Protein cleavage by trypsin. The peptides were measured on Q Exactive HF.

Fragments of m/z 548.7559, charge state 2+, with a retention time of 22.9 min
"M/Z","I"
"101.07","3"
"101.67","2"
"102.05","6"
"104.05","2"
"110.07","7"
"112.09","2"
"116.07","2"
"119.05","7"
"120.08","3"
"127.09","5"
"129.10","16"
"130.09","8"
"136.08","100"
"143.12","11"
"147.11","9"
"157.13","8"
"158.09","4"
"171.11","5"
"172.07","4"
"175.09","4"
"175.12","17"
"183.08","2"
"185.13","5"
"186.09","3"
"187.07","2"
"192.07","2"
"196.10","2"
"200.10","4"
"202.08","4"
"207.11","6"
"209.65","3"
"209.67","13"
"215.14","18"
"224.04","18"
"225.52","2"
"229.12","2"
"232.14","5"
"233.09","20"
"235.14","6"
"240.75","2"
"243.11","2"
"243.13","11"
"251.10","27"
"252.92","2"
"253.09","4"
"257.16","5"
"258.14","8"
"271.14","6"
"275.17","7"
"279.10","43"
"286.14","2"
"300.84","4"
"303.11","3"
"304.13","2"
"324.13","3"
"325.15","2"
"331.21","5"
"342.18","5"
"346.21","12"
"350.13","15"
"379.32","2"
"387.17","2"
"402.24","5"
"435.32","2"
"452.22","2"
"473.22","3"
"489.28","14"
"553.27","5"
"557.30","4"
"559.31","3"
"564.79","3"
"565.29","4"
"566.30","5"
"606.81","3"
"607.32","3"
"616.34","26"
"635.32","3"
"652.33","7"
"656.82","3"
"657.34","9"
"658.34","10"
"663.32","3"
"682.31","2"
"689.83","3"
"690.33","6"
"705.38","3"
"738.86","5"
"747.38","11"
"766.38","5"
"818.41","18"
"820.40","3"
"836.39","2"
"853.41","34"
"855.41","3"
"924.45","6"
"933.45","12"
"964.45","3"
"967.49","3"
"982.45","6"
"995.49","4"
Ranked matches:
1) YDAMGNVAQK: very strong, 99%
Modifications: none | Elemental formula: C46H73N13O16S | Monoisotopic mass: 1095.5019 Da | Precursor error: -4.2 ppm | Cleavages seen: 8 of 9 | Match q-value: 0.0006 | Neutral mass: 1095.497 Da | Order not shown by the fragments: N6-V7
Matched peaks:
m/z 136.08: imm Y
m/z 279.10: b2
m/z 251.10: a2
m/z 616.34: y6
m/z 818.41: y8
m/z 129.10: y1-H2O
m/z 350.13: b3
m/z 933.45: y9
m/z 346.21: y3
m/z 747.38: y7
m/z 147.11: y1
m/z 258.14: y2-NH3
m/z 130.09: y1-NH3
m/z 275.17: y2
m/z 271.14: int(GNV)
m/z 342.18: int(GNVA)
m/z 257.16: y2-H2O
m/z 101.07: imm Q
m/z 559.31: y5
m/z 303.11: int(MGN)
m/z 104.05: imm M